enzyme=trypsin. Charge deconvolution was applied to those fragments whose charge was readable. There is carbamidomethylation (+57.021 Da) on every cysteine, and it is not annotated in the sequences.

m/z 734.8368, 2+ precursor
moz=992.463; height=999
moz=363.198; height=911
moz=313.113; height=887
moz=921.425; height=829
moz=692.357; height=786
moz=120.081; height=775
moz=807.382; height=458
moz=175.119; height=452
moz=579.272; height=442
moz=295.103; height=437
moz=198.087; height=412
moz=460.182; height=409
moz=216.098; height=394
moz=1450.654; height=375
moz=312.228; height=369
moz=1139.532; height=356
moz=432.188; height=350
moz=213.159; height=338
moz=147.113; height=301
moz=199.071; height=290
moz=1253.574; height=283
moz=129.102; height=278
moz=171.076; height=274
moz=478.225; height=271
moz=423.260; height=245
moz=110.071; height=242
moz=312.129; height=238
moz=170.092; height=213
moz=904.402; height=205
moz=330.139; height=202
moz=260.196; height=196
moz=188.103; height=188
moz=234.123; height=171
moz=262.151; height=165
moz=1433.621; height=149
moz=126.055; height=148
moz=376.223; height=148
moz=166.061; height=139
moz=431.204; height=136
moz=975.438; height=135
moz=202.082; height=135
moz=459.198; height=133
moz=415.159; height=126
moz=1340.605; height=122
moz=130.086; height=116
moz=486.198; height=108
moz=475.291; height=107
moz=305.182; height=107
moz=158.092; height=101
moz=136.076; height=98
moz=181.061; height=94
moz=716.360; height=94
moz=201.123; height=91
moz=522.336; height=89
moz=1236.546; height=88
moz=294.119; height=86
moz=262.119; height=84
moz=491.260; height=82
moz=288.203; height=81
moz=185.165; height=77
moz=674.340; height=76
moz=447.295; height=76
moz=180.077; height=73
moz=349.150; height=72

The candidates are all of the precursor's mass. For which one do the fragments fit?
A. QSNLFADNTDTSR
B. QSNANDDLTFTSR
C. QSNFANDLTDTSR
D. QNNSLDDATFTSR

Final answer: C, QSNFANDLTDTSR. b and y ions matched to peaks: 10 for A, 8 for B, 14 for C and 4 for D.

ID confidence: 99%
Fragment ions: 120.081 -> immonium F, 158.092 -> y1-NH3, 175.119 -> y1, 188.103 -> a2, 198.087 -> b2-H2O, 199.071 -> b2-NH3, 202.082 -> internal-SN, 216.098 -> b2, 234.123 -> internal-NF-CO, 262.119 -> internal-NF, 262.151 -> y2, 312.129 -> b3-H2O, 313.113 -> b3-NH3, 330.139 -> b3, 349.150 -> internal-SNF, 363.198 -> y3, 459.198 -> b4-H2O, 460.182 -> b4-NH3, 478.225 -> y4, 579.272 -> y5, 674.340 -> y6-H2O, 692.357 -> y6, 807.382 -> y7, 904.402 -> y8-NH3, 921.425 -> y8, 975.438 -> y9-NH3, 992.463 -> y9, 1139.532 -> y10, 1236.546 -> y11-NH3, 1253.574 -> y11, 1340.605 -> y12